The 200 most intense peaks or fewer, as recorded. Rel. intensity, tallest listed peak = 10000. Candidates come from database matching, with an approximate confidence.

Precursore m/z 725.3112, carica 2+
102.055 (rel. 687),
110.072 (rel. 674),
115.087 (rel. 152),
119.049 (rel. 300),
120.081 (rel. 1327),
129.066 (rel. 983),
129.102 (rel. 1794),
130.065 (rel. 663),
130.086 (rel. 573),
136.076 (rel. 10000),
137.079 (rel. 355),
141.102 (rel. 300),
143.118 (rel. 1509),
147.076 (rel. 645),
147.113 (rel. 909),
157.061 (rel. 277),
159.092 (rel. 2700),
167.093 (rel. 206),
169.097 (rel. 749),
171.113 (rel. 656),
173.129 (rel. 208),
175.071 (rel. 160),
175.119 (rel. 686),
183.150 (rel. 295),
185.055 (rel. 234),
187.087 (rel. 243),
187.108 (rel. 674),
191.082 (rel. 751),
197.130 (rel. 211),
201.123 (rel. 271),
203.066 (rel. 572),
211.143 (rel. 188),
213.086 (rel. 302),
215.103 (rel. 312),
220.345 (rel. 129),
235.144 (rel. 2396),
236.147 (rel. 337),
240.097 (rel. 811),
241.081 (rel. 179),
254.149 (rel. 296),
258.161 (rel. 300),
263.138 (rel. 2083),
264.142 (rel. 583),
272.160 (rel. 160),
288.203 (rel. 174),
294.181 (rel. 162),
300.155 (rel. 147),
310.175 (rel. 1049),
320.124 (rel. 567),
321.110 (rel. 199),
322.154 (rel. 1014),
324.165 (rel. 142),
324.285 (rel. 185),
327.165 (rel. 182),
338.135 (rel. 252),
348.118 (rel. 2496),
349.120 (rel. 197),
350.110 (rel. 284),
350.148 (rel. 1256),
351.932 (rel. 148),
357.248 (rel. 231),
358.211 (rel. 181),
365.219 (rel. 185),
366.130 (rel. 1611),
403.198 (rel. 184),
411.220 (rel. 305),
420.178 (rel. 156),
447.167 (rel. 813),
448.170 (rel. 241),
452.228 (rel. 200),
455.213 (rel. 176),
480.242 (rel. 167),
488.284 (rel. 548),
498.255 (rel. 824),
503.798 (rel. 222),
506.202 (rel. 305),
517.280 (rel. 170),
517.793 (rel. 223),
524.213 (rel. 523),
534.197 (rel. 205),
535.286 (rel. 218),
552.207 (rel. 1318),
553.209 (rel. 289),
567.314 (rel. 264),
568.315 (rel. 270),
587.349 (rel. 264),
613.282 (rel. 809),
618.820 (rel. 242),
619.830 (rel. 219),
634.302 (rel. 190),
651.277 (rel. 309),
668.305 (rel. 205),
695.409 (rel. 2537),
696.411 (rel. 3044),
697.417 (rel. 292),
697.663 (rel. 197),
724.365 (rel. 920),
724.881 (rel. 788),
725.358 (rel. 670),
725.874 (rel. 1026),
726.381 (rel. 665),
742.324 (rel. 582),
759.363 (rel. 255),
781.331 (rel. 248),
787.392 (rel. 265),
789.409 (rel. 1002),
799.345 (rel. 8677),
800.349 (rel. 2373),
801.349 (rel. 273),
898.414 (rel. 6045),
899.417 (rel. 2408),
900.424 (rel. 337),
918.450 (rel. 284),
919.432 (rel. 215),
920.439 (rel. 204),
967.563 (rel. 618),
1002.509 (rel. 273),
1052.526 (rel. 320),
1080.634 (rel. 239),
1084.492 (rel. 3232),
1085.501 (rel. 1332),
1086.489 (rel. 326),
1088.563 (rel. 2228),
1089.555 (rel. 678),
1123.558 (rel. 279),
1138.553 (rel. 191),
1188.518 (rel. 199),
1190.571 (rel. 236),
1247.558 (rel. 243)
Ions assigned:
y1: 147.113
y2: 310.175
y3: 411.220
y4: 498.255
y5: 613.282
y6: 742.324
y7: 799.345
y8: 898.414
y9: 1084.492
y10: 1247.558
b2: 203.066
b3: 366.130
b4: 552.207
b5: 651.277
y1-18: 129.102
y1-17: 130.086
y4-18: 480.242
y7-18: 781.331
b2-18: 185.055
b3-18: 348.118
b4-18: 534.197
a2: 175.071
a3: 338.135
a4: 524.213
YW-28 internal: 322.154
YW internal: 350.148
immonium E: 102.055
immonium Y: 136.076
immonium W: 159.092
immonium Y+i: 137.079
b3-18+i: 349.120
b4+i: 553.209
y7+i: 800.349
y7+2i: 801.349
y8+i: 899.417
y8+2i: 900.424
y9+i: 1085.501
Match: N[Deamidated]SYWVGEDSTYK - 99%
Monoisotopic mass: 1448.6096 Da
Share of listed intensity explained: 55%
From protein: Large ribosomal subunit protein eL15 (RPL15, P61313)
Protein positions: 117-128
Observed mass: 1448.608 Da
Residues whose order the peaks leave open: N1-S2

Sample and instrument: Sample: Homo sapiens. Sample conditions: run type: fraction series; strain: Hep3B; material: cells; health: hepatocellular carcinoma; method: Q Exactive, data-dependent LC-MS/MS; fraction: fraction 18. MS2 fragmentation method: HCD.